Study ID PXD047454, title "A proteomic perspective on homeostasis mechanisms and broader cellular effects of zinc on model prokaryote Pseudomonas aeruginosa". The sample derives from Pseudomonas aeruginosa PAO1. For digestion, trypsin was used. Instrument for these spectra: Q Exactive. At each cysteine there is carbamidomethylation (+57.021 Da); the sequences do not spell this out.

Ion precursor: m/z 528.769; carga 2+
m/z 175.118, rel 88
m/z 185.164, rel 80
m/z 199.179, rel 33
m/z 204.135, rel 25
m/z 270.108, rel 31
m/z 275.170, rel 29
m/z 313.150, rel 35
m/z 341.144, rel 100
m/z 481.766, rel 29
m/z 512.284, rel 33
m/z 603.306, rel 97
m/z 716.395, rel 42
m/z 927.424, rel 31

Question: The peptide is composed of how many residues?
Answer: 11 amino acid residues.

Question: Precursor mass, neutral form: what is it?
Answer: Evaluating 2 × (m/z − 1.00728) gives 1055.523 Da.

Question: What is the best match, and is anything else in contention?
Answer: (-17.03)-QTGAIEQAAGK
Confidence: 0.99

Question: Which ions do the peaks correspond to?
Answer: y2 204.14, y3 275.17, y6 603.31, y7 716.40, b3 270.11, b4 341.14, a4 313.15

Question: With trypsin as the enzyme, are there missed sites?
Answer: Zero.

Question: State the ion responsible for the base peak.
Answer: The ion b4 accounts for m/z 341.144: the first 4 residues (QTGA), charge 1+.

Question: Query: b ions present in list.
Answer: b3 and b4.

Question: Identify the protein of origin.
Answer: Insulin-cleaving metalloproteinase outer membrane protein (icmP, Q9HW32), residues 421 to 431.